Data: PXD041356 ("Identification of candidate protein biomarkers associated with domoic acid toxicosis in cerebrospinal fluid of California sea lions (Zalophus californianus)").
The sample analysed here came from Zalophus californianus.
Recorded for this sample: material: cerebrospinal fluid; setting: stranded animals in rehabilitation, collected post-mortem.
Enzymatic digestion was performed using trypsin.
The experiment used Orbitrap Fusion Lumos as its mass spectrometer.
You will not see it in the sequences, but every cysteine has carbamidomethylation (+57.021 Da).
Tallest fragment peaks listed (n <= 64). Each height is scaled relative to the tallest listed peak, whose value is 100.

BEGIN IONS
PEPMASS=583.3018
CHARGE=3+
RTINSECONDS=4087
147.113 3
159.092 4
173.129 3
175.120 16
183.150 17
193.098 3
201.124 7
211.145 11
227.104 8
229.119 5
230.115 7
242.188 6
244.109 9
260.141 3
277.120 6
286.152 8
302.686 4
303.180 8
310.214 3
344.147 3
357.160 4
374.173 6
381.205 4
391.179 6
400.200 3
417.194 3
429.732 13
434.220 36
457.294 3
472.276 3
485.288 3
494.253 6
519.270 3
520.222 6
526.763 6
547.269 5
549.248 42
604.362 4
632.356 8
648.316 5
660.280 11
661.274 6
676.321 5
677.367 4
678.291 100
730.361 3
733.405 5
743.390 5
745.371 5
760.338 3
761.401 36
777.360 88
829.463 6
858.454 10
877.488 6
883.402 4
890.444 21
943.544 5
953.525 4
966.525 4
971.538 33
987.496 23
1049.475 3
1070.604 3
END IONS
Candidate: LKGWFEPLVEDMQR
Confidence: 0.99
Formula: C80H122N20O22S
Explained intensity: 86%
Source protein: Apolipoprotein E (APOE, Q7M2U7)
Observed mass: 1746.884 Da
Peak identities:
175.12,y1 +R
303.18,y2 +Q
434.22,y3 +M
549.25,y4 +D
678.29,y5 +E
777.36,y6 +V
890.44,y7 +L
987.50,y8 +P
494.25,y8 2+
242.19,b2 +LK
485.29,b4 +GW
632.36,b5 +F
761.40,b6 +E
381.21,b6 2+
858.45,b7 +P
429.73,b7 2+
971.54,b8 +L
1070.60,b9 +V
286.15,y2-NH3
417.19,y3-NH3
660.28,y5-H2O
760.34,y6-NH3
743.39,b6-H2O
953.53,b8-H2O
457.29,a4
604.36,a5
733.41,a6
943.54,a8
183.15,internal PL-CO
201.12,internal VE-CO
211.15,internal PL
227.10,internal EP
229.12,internal VE
244.11,internal GW
277.12,internal FE
310.21,internal PLV
344.15,internal VED
374.17,internal FEP
391.18,internal GWF
519.27,internal KGWF
520.22,internal GWFE
159.09,Imm-W